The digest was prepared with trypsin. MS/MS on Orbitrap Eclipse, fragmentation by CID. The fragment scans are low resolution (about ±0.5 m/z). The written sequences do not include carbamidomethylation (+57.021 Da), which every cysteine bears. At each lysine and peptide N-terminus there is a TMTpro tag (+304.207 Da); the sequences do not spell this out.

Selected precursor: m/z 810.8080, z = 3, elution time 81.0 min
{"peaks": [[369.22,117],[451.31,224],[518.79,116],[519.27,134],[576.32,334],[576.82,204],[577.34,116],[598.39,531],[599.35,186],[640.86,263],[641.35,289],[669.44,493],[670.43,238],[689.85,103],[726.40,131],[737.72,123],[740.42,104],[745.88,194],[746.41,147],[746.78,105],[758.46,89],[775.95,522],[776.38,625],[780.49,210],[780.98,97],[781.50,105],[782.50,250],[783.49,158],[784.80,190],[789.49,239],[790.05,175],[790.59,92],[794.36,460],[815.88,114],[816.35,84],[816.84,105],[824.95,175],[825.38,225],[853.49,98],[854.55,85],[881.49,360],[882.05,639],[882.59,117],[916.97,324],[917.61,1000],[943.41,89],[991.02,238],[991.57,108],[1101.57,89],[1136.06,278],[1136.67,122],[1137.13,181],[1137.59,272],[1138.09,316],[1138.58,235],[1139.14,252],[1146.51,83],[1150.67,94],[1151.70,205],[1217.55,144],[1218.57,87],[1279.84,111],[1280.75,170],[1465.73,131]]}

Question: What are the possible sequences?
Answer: KPSDDEPLSALAFK (prob. 0.99)

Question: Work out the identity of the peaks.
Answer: 369.22 b1²⁺, 451.31 y1, 576.32 y8²⁺ or b5²⁺, 598.39 y2, 599.35 y2 iso1, 640.86 b6²⁺ or y9²⁺, 669.44 y3, 670.43 y3 iso1, 745.88 b8²⁺, 780.49 b9-H2O²⁺, 782.50 y4, 783.49 y4 iso1, 789.49 b9²⁺, 824.95 b10²⁺, 853.49 y5, 881.49 b11²⁺, 916.97 b12²⁺, 991.02 b13²⁺, 1150.67 y8, 1151.70 b5, 1279.84 y9, 1280.75 b6

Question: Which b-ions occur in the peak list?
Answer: b1, b5, b6, b8, b9, b10, b11, b12 and b13.

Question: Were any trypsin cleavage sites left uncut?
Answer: Missed sites: 0.